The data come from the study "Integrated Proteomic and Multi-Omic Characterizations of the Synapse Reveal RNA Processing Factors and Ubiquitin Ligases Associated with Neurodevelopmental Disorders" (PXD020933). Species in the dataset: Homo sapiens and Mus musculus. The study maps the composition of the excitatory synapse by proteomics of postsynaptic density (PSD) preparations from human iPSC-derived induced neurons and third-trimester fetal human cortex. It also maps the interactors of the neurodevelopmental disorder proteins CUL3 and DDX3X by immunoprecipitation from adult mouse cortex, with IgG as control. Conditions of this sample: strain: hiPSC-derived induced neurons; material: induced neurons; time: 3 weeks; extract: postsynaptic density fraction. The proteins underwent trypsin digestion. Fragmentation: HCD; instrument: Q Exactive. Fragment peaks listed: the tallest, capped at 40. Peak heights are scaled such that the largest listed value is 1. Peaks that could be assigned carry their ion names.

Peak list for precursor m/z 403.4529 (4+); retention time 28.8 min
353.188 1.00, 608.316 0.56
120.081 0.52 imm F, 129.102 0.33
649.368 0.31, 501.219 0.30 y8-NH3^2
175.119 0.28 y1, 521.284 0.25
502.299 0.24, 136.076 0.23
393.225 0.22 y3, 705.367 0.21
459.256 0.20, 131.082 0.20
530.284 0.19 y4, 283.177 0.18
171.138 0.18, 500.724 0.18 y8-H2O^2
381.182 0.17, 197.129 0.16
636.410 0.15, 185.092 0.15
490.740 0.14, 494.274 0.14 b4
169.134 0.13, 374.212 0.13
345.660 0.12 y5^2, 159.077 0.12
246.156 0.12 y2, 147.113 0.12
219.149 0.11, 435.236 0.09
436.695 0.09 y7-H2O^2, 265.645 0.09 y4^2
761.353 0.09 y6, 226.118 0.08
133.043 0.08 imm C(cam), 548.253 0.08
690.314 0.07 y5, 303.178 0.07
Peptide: KHDLVQEAC(+57.02)HFAR
Certainty: very high, 99%
Close rivals: none
Modifications: carbamidomethylation on C9; Precursor error: +2.6 ppm; Intensity explained: 31%; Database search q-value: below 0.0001